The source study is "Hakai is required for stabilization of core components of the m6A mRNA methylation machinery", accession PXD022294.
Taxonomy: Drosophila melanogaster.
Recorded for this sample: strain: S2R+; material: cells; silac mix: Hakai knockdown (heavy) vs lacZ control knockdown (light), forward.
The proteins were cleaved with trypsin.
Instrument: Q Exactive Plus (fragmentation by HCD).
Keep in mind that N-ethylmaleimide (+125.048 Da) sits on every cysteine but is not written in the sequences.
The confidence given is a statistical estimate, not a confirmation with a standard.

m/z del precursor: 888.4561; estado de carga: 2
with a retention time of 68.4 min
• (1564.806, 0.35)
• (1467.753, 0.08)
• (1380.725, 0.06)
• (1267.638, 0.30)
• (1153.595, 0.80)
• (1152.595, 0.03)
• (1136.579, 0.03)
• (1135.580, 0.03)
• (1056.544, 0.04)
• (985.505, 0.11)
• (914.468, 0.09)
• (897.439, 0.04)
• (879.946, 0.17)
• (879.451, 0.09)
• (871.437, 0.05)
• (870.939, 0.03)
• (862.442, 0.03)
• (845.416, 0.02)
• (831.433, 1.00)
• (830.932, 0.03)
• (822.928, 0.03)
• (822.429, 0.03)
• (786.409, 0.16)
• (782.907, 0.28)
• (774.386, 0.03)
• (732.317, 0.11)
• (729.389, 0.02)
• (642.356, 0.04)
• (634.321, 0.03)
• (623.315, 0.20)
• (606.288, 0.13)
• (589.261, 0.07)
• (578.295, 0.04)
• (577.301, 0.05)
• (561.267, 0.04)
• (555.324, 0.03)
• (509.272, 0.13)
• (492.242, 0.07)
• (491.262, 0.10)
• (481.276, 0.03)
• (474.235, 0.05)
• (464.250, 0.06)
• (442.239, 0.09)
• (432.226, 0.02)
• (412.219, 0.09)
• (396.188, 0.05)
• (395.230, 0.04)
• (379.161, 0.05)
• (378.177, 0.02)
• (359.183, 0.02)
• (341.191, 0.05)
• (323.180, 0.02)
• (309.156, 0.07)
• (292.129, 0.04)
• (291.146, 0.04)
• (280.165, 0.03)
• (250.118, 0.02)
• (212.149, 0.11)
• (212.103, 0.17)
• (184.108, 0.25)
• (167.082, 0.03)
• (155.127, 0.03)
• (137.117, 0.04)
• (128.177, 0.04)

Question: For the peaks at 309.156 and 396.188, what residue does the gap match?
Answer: The spacing comes out at 87.032. That corresponds to serine (S), residue mass 87.032.

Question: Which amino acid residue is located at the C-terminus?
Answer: Lysine (K).

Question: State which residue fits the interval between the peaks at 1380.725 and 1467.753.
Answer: Subtraction gives 87.028, which matches the residue mass of serine (S) (87.032).

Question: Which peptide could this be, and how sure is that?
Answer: NPPSLNPAAQGSSLTEGK(+8) (almost certain, 99%)

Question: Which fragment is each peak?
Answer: y1 155.127, y2 212.149, y3 341.191, y4 442.239, y5 555.324, y6 642.356, y7 729.389, y8 786.409, y9 914.468, y10 985.505, y11 1056.544, y12 1153.595, y12^2 577.301, y13 1267.638, y13^2 634.321, y14 1380.725, y15 1467.753, y16 1564.806, y16^2 782.907, y17^2 831.433, b2 212.103, b3 309.156, b4 396.188, b5 509.272, b6 623.315, b9 862.442, y1-18 137.117, y3-18 323.180, y9-17 897.439, y12-18 1135.580, y17-18^2 822.429, b3-18 291.146, b3-17 292.129, b4-18 378.177, b4-17 379.161, b5-18 491.262, b5-17 492.242, b6-17 606.288, b8-17 774.386, b9-17 845.416, a2 184.108, a5 481.276, parent-18^2 879.451, parent-17^2 879.946, int. PPSL 395.230, int. PSLN 412.219, y17-18^2 13C 822.928, y12-18 13C 1136.579

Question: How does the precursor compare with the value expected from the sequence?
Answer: Theory gives m/z 888.4543; the error is then +2.0 ppm.

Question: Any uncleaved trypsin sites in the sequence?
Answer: Zero missed sites.

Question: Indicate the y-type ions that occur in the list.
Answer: y1, y2, y3, y4, y5, y6, y7, y8, y9, y10, y11, y12, y13, y14, y15, y16 and y17.